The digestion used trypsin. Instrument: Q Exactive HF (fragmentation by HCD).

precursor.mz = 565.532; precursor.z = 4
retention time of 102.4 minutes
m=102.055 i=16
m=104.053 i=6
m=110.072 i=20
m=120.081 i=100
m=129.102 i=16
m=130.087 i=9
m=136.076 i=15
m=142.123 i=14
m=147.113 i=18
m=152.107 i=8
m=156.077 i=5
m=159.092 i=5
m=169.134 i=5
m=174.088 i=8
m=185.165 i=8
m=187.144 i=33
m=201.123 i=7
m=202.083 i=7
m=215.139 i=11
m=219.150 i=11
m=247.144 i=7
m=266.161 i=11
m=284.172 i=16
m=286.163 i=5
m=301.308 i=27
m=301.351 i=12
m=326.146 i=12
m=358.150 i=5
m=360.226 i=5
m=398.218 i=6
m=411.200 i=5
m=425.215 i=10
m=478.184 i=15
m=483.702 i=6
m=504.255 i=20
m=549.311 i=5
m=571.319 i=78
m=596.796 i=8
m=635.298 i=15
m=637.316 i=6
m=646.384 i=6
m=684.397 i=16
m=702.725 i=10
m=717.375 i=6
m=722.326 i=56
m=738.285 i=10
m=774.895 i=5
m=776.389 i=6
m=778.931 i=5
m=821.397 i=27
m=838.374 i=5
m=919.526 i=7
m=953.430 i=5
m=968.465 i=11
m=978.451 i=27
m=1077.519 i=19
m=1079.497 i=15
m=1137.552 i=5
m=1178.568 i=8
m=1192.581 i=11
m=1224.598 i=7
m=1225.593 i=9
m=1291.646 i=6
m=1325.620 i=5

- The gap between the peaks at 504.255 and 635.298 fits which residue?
  The gap comes to 131.043. The residue that fits is methionine (M), residue mass 131.040.

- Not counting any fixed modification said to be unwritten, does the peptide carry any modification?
  None.

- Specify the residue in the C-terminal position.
  Lysine, written K.

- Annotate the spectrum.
  147.11 -> y1 +K, 284.17 -> y2 +H, 504.26 -> y4 +GY, 635.30 -> y5 +M, 722.33 -> y6 +S, 821.40 -> y7 +V, 411.20 -> y7 2+, 968.47 -> y8 +F, 215.14 -> b2 +LT, 1192.58 -> b10, 596.80 -> b10 2+, 1291.65 -> b11 +V, 129.10 -> y1-H2O, 130.09 -> y1-NH3, 266.16 -> y2-H2O, 637.32 -> b11-H2O 2+, 187.14 -> a2, 219.15 -> internal VF-CO, 247.14 -> internal VF, 358.15 -> internal GYH, 102.06 -> immonium E, 104.05 -> immonium M, 110.07 -> immonium H, 120.08 -> immonium F, 136.08 -> immonium Y

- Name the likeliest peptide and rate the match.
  {"LTSDYLREVDVFVSMGYHK": "99%"}

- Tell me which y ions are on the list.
  y1, y2, y4, y5, y6, y7 and y8.